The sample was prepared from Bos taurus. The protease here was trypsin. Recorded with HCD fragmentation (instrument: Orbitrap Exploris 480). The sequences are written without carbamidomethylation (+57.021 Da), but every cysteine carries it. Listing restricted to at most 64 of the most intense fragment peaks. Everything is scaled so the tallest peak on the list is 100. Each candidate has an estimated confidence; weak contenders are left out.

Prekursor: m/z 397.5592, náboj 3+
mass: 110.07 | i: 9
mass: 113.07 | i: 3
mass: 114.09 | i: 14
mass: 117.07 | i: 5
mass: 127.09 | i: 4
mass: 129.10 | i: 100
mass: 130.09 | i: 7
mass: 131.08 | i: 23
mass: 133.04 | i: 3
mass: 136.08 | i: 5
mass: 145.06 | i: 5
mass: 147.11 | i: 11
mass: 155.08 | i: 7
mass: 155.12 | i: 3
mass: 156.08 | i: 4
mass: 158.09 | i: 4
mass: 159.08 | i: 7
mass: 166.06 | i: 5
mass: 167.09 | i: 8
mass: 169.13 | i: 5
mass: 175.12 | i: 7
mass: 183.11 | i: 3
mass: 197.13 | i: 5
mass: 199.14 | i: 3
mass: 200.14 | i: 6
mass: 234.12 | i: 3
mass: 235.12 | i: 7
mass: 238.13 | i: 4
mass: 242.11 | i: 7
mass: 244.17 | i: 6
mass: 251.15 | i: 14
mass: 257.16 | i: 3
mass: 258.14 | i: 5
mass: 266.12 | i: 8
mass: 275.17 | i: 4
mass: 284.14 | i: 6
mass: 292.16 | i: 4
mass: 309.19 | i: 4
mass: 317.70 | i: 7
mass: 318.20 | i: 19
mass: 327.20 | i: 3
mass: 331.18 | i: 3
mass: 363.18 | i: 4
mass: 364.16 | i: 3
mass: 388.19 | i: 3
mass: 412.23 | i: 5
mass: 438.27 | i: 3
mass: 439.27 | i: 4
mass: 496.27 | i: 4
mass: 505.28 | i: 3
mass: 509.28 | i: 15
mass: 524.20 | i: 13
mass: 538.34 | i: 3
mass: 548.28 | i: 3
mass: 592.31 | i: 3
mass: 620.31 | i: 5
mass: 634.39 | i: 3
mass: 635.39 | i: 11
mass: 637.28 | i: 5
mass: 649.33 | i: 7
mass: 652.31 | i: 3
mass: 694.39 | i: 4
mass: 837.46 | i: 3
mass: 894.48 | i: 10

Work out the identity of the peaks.
147.11: y1, 275.17: y2, 412.23: y3, 509.28: y4, 837.46: y7, 894.48: y8, 496.27: y9^2, 331.18: y9^3, 200.14: b2, 129.10: y1-H2O, 130.09: y1-NH3, 257.16: y2-H2O, 258.14: y2-NH3, 620.31: y5-NH3, 183.11: b2-NH3, 110.07: imm H

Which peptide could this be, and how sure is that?
AKPGSIQPHQK (firm)